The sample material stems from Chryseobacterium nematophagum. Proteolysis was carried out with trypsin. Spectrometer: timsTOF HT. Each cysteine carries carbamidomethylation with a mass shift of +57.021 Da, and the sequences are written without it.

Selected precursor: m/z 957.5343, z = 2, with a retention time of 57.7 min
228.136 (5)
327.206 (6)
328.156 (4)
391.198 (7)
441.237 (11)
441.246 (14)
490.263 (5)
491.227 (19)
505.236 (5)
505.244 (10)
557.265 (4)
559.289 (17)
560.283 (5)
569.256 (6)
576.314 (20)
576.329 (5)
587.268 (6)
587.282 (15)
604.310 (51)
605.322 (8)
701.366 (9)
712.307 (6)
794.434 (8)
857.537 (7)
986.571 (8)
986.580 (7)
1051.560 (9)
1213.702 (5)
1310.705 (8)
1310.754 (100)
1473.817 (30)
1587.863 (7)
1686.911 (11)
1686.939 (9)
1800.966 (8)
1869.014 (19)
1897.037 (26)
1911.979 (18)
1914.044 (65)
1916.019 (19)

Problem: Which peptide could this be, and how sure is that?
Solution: INVNYPNLEEEILIIK
Reliability: high, 99%

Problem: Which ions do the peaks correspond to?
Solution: 1310.754: y11, 604.310: b5, 1473.817: y12, 576.314: a5, 491.227: int. NVNY, 587.282: b5-NH3, 441.246: b4, 701.366: b6, 1686.939: y14, 794.434: y13++, 1800.966: y15, 986.580: y8, 1587.863: y13, 857.537: y7, 327.206: b3, 228.136: b2, 1213.702: y10

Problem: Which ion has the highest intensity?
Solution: That's y11 at m/z 1310.754, in other words the last 11 residues (PNLEEEILIIK), charge 1+.

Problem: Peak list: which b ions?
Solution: b2, b3, b4, b5 and b6.